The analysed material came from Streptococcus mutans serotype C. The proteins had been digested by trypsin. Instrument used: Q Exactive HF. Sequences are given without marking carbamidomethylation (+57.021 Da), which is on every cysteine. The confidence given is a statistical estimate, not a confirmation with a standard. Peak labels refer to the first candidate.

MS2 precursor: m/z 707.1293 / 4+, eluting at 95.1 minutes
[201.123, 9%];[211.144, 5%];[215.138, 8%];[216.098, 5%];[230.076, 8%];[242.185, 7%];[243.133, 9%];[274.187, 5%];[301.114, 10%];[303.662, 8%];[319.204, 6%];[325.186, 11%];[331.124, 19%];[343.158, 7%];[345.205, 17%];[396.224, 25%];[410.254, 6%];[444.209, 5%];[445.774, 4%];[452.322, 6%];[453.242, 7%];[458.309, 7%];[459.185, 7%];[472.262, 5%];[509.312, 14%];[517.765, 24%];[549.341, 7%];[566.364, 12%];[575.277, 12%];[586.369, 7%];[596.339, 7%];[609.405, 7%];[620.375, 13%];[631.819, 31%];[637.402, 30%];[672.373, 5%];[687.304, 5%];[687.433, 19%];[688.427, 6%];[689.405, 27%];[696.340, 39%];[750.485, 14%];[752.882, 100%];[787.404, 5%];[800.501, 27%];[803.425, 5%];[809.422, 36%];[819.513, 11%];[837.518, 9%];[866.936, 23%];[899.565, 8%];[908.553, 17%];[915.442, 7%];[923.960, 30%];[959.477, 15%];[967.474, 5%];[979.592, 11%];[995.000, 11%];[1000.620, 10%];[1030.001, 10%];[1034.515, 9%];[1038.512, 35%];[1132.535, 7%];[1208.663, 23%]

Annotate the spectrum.
689.405 -> y6, 345.205 -> y6²⁺, 453.242 -> y8²⁺, 1034.515 -> y9, 517.765 -> y9²⁺, 575.277 -> y10²⁺, 631.819 -> y11²⁺, 696.340 -> y12²⁺, 752.882 -> y13²⁺, 809.422 -> y14²⁺, 866.936 -> y15²⁺, 923.960 -> y16²⁺, 959.477 -> y17²⁺, 995.000 -> y18²⁺, 1038.512 -> y19²⁺, 242.185 -> b2, 452.322 -> b4, 566.364 -> b5, 637.402 -> b6, 319.204 -> b6²⁺, 750.485 -> b7, 837.518 -> b8, 908.553 -> b9, 979.592 -> b10, 1208.663 -> b12, 472.262 -> y4-NH3, 672.373 -> y6-NH3, 787.404 -> y7-NH3, 915.442 -> y16-NH3²⁺, 1030.001 -> y19-NH3²⁺, 549.341 -> b5-NH3, 620.375 -> b6-NH3, 819.513 -> b8-H2O, 410.254 -> b8-H2O²⁺, 445.774 -> b9-H2O²⁺, 609.405 -> a6, 201.123 -> int IS, 211.144 -> int LP, 215.138 -> int LE-CO, 230.076 -> int ND, 243.133 -> int LE, 301.114 -> int AND, 325.186 -> int PIN, 343.158 -> int NDI, 396.224 -> int PINA, 596.339 -> int PINAIS

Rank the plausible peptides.
KLPINAISAANDILEIDETDTVTGRR [99%]

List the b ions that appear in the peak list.
b2, b4, b5, b6, b7, b8, b9, b10 and b12.